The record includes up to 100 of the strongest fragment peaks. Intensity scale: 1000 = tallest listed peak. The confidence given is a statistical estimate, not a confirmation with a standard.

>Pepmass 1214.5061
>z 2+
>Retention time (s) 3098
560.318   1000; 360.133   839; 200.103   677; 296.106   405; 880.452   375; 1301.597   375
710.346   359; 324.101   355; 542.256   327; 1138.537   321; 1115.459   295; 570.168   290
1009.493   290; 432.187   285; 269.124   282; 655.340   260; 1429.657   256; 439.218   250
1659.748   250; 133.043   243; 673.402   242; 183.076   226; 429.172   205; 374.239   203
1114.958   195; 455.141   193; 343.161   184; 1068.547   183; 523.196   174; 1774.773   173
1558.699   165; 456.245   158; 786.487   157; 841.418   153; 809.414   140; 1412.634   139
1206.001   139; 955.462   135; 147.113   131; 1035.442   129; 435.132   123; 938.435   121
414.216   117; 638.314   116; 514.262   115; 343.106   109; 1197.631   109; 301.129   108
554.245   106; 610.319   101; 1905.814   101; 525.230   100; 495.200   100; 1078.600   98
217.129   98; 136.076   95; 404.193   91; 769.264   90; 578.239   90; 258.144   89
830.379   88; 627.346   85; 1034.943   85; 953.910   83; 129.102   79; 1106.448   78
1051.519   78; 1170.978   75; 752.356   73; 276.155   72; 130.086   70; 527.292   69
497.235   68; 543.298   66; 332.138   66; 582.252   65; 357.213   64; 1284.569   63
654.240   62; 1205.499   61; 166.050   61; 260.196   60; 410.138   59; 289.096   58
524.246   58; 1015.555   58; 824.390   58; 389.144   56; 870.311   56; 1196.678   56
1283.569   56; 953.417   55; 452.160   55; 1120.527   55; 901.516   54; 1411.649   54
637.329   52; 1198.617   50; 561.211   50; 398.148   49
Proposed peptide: AQC[Carbamidomethyl]YMDTEQYEEAVRDYEK (99%)
Molecular formula: C102H150N26O39S2 | Calculated mass: 2426.9995 Da | Matched intensity: 59% | Bond coverage: 17 of 18 | Protein match: DnaJ homolog subfamily C member 7 (DNAJC7, Q99615) | Residues: 335-353 | Protein's organism: Homo sapiens | Precursor neutral mass: 2426.998 Da | Order not shown by the fragments: A1-Q2
Ions assigned:
360.133 → b3
200.103 → b2
296.106 → int(C[Carbamidomethyl]Y-CO)
880.452 → y7
1301.597 → y10
710.346 → y5
324.101 → int(C[Carbamidomethyl]Y)
1138.537 → y9
1115.459 → y17(2+) iso1
570.168 → int(C[Carbamidomethyl]YMD)
1009.493 → y8
1429.657 → y11
439.218 → y3
1659.748 → y13
133.043 → Imm-C(cam)
183.076 → b2-NH3
1114.958 → y17(2+)
455.141 → int(C[Carbamidomethyl]YM)
523.196 → b4
1774.773 → y14
1558.699 → y12
809.414 → y6
1412.634 → y11-NH3
1206.001 → prec-NH3(2+)
147.113 → y1
1035.442 → y16(2+) iso1
343.106 → b3-NH3
554.245 → y4
1905.814 → y15
495.200 → a4
136.076 → Imm-Y
769.264 → b6
258.144 → y2-H2O
830.379 → y13(2+)
1034.943 → y16(2+)
953.910 → y15(2+) iso1
129.102 → y1-H2O
1106.448 → y17-NH3(2+)
276.155 → y2
130.086 → y1-NH3
332.138 → a3
1284.569 → y10-NH3
654.240 → b5
1205.499 → prec-H2O(2+)
410.138 → int(YMD)
289.096 → int(QC[Carbamidomethyl])
870.311 → b7
953.417 → y15(2+)
452.160 → int(QC[Carbamidomethyl]Y)
1120.527 → y9-H2O
1411.649 → y11-H2O

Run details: The sample originates from Homo sapiens. Sample details: strain: HEK293; material: cells; extract: total proteome; method: SILAC labelling; fraction: 09. Enzyme used for proteolysis: trypsin. Fragmentation by HCD.